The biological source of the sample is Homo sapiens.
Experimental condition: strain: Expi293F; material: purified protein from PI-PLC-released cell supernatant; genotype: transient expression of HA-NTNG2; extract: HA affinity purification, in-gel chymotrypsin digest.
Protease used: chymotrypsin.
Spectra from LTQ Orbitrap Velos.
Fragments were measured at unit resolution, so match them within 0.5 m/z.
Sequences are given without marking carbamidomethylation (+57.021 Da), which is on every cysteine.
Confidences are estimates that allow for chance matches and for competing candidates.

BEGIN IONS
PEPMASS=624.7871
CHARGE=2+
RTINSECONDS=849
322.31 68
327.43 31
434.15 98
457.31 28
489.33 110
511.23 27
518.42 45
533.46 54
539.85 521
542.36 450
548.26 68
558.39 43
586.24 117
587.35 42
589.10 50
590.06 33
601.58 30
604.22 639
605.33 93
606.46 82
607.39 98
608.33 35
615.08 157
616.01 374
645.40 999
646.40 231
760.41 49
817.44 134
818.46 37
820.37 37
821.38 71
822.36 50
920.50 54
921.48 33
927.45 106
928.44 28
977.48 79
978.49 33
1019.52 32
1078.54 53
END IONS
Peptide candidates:
1. GITCGDPPERF - 0.99
Formula: C53H81N15O18S; Theoretical neutral mass: 1247.5605 Da; Precursor error: -0.7 ppm; Share of listed intensity explained: 80%; Bond coverage: 8 of 10; Measured neutral mass: 1247.560 Da; Cleavage: one end was not made by the enzyme; Order taken from the database: G1-I2, P8-E9
Peaks accounted for: 645.40 (y5); 604.22 (b6); 539.85 (y9^2+); 542.36 (b10^2+); 616.01 (precursor-18^2+); 646.40 (y5 M+1); 817.44 (y7); 586.24 (b6-18); 489.33 (b5 or y8^2+); 927.45 (b9); 605.33 (b6 M+1); 977.48 (y8); 548.26 (y4); 322.31 (y2); 1078.54 (y9); 760.41 (y6); 587.35 (b6-18 M+1); 818.46 (y7 M+1); 978.49 (y8 M+1); 928.44 (b9 M+1)